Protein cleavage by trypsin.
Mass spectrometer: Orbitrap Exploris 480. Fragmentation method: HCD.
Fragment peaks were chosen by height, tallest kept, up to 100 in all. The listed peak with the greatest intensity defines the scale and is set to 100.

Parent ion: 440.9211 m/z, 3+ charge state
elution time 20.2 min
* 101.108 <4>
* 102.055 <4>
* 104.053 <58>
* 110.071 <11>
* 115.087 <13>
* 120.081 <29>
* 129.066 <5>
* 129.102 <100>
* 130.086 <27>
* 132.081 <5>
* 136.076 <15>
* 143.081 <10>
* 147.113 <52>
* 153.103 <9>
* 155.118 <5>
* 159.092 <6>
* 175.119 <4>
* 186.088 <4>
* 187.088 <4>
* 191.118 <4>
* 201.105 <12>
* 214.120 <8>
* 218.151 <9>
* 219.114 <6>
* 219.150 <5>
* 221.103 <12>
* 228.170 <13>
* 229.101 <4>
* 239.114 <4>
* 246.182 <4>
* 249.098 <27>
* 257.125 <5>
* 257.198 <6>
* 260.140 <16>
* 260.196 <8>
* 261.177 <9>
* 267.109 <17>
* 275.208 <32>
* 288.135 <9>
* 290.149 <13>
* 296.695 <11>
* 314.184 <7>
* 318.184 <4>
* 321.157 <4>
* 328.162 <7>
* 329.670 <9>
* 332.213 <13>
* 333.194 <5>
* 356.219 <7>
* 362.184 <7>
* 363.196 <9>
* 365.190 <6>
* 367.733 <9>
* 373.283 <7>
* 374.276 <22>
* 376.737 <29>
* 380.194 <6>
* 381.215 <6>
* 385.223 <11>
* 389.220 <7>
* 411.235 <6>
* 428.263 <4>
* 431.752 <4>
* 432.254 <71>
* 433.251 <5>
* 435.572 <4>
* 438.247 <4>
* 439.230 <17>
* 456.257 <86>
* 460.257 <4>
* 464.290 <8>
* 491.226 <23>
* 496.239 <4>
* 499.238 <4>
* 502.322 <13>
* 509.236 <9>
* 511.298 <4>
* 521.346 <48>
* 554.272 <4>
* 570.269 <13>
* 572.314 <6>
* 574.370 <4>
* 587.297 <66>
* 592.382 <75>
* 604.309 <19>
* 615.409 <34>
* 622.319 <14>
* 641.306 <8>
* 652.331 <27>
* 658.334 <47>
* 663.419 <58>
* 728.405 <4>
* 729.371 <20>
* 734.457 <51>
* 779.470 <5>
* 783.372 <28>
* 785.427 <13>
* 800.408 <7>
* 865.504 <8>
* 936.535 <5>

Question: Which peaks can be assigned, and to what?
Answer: 147.113 is y1 +K; 275.208 is y2 +K; 374.276 is y3 +V; 521.346 is y4 +F; 261.177 is y4(2+); 592.382 is y5 +A; 296.695 is y5(2+); 663.419 is y6 +A; 332.213 is y6(2+); 734.457 is y7 +A; 367.733 is y7(2+); 865.504 is y8 +M; 433.251 is y8(2+); 936.535 is y9 +A; 314.184 is b3 +KNA; 385.223 is b4 +A; 456.257 is b5 +A; 587.297 is b6 +M; 658.334 is b7 +A; 329.670 is b7(2+); 729.371 is b8 +A; 365.190 is b8(2+); 800.408 is b9 +A; 129.102 is y1-H2O; 130.086 is y1-NH3; 257.198 is y2-H2O; 460.257 is y9-NH3(2+); 438.247 is b5-H2O; 439.230 is b5-NH3; 570.269 is b6-NH3; 641.306 is b7-NH3; 321.157 is b7-NH3(2+); 101.108 is a1; 428.263 is a5; 115.087 is AA-CO internal; 143.081 is AA internal; 186.088 is NA internal; 191.118 is AF-CO internal; 214.120 is AAA internal; 219.114 is AF internal; 228.170 is VK internal; 257.125 is NAA internal; 290.149 is AAF internal; 328.162 is NAAA internal; 389.220 is AAFV internal; 104.053 is immonium M; 120.081 is immonium F

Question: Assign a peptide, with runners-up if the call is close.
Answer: KNAAAMAAAFVKK (prob. 99%)